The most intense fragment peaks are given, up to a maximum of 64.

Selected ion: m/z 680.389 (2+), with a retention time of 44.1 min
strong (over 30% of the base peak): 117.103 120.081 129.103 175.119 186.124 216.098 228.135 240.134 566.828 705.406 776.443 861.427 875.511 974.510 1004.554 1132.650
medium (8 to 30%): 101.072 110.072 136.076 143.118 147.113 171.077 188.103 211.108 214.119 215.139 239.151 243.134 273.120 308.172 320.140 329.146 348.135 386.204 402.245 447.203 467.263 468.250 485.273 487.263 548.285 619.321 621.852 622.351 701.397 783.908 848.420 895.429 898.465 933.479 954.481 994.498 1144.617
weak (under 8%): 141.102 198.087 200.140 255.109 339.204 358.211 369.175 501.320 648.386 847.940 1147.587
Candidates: {"VQKEVAGFVLNR": "very high"}
PTMs: none
Chemical formula: C61H102N18O17
Calculated monoisotopic mass: 1358.7670 Da
Explained intensity: 50%
Backbone bonds with an ion: 9 of 11
From protein: Lambda-crystallin homolog (CRYL1, Q9Y2S2)
Residues: 186-197
Order not fixed by the main ion series: V1-Q2, L10-N11
Peak annotations: {"y9": 1004.554, "y7": 776.443, "y8": 875.511, "y10": 1132.650, "y6": 705.406, "b2": 228.135, "y10^2+": 566.828, "y1": 175.119, "immonium F": 120.081, "b4": 485.273, "b2-NH3": 211.108, "int(QKE)": 386.204, "y11-H2O^2+ 13C": 622.351, "y11-H2O^2+": 621.852, "immonium Q": 101.072, "b4-H2O": 467.263, "y3": 402.245, "b4-NH3": 468.250, "y4": 501.320, "y5": 648.386, "a2": 200.140, "b3-NH3": 339.204}

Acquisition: The sample was prepared from Homo sapiens. Digestion enzyme: trypsin. How were the ions fragmented? By HCD.